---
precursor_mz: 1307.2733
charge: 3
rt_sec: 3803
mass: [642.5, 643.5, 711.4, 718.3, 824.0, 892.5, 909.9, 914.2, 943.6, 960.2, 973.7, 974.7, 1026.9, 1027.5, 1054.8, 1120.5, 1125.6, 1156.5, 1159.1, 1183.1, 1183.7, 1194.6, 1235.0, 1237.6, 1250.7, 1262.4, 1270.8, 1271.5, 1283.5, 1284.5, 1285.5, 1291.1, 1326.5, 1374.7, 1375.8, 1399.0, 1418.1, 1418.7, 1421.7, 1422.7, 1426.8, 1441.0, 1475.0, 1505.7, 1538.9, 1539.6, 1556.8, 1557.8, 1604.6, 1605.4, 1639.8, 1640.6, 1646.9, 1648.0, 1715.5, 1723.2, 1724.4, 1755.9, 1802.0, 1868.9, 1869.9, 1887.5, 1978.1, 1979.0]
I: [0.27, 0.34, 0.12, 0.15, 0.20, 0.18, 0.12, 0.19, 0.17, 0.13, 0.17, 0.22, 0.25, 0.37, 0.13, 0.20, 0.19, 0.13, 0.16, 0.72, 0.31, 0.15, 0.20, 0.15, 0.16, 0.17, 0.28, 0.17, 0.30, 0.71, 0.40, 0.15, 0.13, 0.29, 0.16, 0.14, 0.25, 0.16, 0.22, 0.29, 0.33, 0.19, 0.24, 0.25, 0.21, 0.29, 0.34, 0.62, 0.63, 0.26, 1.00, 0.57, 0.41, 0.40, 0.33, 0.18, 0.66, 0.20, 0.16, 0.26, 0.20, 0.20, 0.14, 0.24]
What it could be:
* M(+15.99)EGQFSEFNSQPSAPTLSFGDPQPQAAAAQAAPAPETK (90%)
Elemental formula: C170H255N45O60S
Monoisotopic mass: 3918.8007 Da
Explained intensity: 46%
Protein: Uncharacterized conserved protein YaaN involved in tellurite resistance (SAMN02745229_02829, A0A1M5ZYL4)
Residues: 1-38
Organism: Butyrivibrio fibrisolvens
Measured neutral mass: 3918.798 Da
Stretches of unproven order: M1-F8, Q11-A14, P15-L17, S18-F19, G20-D21, P22-Q23, P24-A26, A28-A31, P33-K38
Matched peaks: b32++ at 1639.8, y24++ at 1183.1, b11-NH3 at 1284.5, b31++ at 1604.6, y17 at 1646.9, b11-NH3 iso1 at 1285.5, y17 iso1 at 1648.0, y21++ at 1027.5, b14 at 1556.8, b11-H2O at 1283.5, y28++ at 1374.7, y31-H2O++ or b14-NH3 at 1539.6, y6 at 642.5, y29++ at 1418.1, y30++ at 1475.0, y15 at 1421.7, y20-H2O++ at 974.7, y17++ at 824.0, y12 at 1125.6, y19-NH3 at 1802.0, y11 at 1054.8, b10-NH3 at 1156.5, y15++ at 711.4, y19++ at 909.9

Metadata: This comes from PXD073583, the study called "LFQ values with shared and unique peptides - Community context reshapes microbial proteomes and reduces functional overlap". Conditions of this sample: medium: YCFA medium. Proteins were subjected to digestion with trypsin. Fragmentation was carried out by CID. Expect fragment mass errors of up to 0.5 m/z.